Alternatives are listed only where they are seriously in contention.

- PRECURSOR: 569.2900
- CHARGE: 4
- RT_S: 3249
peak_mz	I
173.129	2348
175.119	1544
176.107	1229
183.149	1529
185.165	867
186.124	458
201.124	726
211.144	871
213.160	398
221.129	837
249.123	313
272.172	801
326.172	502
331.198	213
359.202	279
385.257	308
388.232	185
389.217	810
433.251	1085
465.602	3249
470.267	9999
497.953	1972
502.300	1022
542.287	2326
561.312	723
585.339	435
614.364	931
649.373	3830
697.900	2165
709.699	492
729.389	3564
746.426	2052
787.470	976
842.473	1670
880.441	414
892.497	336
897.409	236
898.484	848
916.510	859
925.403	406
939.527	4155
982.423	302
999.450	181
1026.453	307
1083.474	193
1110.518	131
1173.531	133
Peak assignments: y1 at 175.12 | a2 at 221.13 | b2 at 249.12 | y3 at 389.22 | y4 at 502.30 | y18+++ at 709.70 | y7 at 787.47 | y8 at 916.51 | b9 at 1173.53
Best candidate: FTAFREEYEGKETALLVDR (prob. 90%)
Explained intensity: 12%; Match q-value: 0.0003

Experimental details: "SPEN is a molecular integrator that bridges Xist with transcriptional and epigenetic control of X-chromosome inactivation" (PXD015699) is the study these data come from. The sample material stems from Mus musculus. Experimental condition: material: nuclear extract; extract: GFP-trap immunoprecipitate. The enzyme used for digestion was trypsin. Precursors were fragmented using HCD; instrument: Q Exactive HF-X.